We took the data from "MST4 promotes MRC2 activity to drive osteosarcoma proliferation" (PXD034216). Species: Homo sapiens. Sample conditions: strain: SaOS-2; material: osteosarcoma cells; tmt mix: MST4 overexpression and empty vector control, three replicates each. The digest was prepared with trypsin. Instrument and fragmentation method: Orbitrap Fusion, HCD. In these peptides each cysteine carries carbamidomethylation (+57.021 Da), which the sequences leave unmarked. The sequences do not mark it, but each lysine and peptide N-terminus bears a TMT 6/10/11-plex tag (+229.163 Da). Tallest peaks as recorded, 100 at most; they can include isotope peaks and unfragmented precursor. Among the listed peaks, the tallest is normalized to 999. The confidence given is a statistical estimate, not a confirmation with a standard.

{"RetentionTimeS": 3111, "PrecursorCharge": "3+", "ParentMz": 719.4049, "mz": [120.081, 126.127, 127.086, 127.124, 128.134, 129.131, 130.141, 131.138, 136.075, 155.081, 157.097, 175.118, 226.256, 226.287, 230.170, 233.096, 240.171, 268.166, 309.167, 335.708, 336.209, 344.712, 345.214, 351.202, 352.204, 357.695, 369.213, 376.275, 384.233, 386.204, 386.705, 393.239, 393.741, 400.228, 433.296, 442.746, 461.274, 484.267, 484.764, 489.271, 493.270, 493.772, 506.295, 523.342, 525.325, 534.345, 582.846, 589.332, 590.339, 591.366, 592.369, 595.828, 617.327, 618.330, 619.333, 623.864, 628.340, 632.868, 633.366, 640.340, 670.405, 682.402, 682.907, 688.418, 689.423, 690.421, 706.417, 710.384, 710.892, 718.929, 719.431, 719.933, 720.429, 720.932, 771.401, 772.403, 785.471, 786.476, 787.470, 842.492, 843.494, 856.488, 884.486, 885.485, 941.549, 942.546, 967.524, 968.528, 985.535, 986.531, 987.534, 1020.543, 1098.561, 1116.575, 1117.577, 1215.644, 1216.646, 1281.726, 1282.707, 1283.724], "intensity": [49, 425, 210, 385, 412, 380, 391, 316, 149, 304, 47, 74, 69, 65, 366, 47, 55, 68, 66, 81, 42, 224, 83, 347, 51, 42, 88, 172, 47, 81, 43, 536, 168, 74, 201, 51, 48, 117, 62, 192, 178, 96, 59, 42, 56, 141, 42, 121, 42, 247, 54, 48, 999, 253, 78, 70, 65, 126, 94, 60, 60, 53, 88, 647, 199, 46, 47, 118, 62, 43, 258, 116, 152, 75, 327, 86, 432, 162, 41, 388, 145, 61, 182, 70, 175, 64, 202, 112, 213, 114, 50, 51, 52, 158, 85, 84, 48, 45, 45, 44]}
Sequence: AGMQPGLTMVVGPPGTGK, probability 0.99
Backbone bonds with an ion: 15 of 17
Protein: RNA helicase aquarius (AQR, O60306)
Residues: 812-829
Species: Homo sapiens
Measured neutral mass: 2155.193 Da
Order not fixed by the main ion series: G2-M3, P5-G6
Identified fragments: 376.275: y1 | 433.296: y2 | 534.345: y3 | 591.366: y4 | 688.418: y5 | 344.712: y5^2+ | 785.471: y6 | 393.239: y6^2+ | 842.492: y7 | 619.333: y17^3+ | 489.271: b3 | 617.327: b4 | 771.401: b6 | 884.486: b7 | 985.535: b8 | 1116.575: b9 | 1215.644: b10 | 670.405: y5-H2O | 335.708: y5-H2O^2+ | 384.233: y6-H2O^2+ | 967.524: b8-H2O | 1098.561: b9-H2O | 461.274: a3 | 589.332: a4 | 856.488: a7 | 127.086: internal PG-CO | 155.081: internal PG | 157.097: internal VG | 233.096: internal TM | 268.166: internal PGL | 351.202: internal VGPP | 369.213: internal PGLT | 230.170: cleaved tag | 126.127: reporter | 127.124: reporter | 128.134: reporter | 129.131: reporter | 130.141: reporter | 131.138: reporter | 336.209: y5-H2O^2+ isotope | 345.214: y5^2+ isotope | 352.204: internal VGPP isotope | 393.741: y6^2+ isotope | 590.339: a4 isotope | 592.369: y4 isotope | 618.330: b4 isotope | 689.423: y5 isotope | 690.421: y5 2nd isotope | 772.403: b6 isotope | 786.476: y6 isotope | 843.494: y7 isotope | 885.485: b7 isotope | 968.528: b8-H2O isotope | 986.531: b8 isotope | 987.534: b8 2nd isotope | 1117.577: b9 isotope | 1216.646: b10 isotope